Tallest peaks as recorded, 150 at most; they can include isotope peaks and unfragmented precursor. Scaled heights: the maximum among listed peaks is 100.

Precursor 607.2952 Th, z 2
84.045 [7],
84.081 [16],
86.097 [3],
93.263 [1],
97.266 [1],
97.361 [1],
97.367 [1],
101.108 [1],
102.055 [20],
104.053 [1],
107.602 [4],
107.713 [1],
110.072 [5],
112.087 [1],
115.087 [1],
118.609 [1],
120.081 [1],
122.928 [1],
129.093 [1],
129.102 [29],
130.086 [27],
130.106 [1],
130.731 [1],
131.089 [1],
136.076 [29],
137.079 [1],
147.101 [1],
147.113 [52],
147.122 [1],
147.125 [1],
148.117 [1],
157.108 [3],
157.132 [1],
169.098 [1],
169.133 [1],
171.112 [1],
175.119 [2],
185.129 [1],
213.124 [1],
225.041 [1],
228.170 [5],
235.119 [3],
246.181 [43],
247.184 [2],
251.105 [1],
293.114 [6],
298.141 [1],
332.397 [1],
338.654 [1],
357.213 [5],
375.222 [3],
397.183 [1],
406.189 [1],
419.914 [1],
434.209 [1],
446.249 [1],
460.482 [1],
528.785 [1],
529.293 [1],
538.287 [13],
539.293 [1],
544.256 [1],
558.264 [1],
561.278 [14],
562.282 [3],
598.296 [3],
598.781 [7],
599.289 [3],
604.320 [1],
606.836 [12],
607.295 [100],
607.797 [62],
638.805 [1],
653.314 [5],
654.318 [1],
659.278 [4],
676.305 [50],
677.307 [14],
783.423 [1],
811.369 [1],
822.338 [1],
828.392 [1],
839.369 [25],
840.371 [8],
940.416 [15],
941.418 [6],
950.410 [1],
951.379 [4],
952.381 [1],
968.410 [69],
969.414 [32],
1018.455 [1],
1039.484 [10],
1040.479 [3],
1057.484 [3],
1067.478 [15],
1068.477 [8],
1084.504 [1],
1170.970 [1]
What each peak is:
mz,ion
147.113,y1
246.181,y2
375.222,y3
538.287,y4
653.314,y5
1057.484,y9
446.249,b4
561.278,b5
676.305,b6
338.654,b6(2+)
839.369,b7
968.410,b8
1067.478,b9
129.102,y1-18
130.086,y1-17
228.170,y2-18
357.213,y3-18
544.256,b5-17
659.278,b6-17
822.338,b7-17
951.379,b8-17
811.369,a7
940.416,a8
1039.484,a9
598.296,precursor-18(2+)
598.781,precursor-17(2+)
607.295,precursor(2+)
293.114,int. YE
84.045,imm E-18
84.081,imm K-17
101.108,imm K
102.055,imm E
112.087,imm R-17
120.081,imm F
136.076,imm Y
130.106,y1-18 M+1
131.089,y1-17 M+1
137.079,imm Y M+1
148.117,y1 M+1
247.184,y2 M+1
539.293,y4 M+1
562.282,b5 M+1
607.797,precursor(2+) M+1
654.318,y5 M+1
677.307,b6 M+1
840.371,b7 M+1
941.418,a8 M+1
952.381,b8-17 M+1
969.414,b8 M+1
1040.479,a9 M+1
1068.477,b9 M+1
Best candidate: RFAADDYEVK
Estimated confidence: 99%
Molecular formula: C54H80N14O18
Explained intensity: 91%
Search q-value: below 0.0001
From protein: Periplasmic binding protein (Pden_2980, A1B6B9)
Protein's organism: Paracoccus denitrificans

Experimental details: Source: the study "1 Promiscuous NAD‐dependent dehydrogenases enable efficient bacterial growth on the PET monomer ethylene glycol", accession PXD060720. The sample originates from Paracoccus denitrificans SD1. Sample conditions: material: cells. Proteolytic enzyme: trypsin. Spectra were acquired by HCD fragmentation; the instrument was Orbitrap Exploris 480.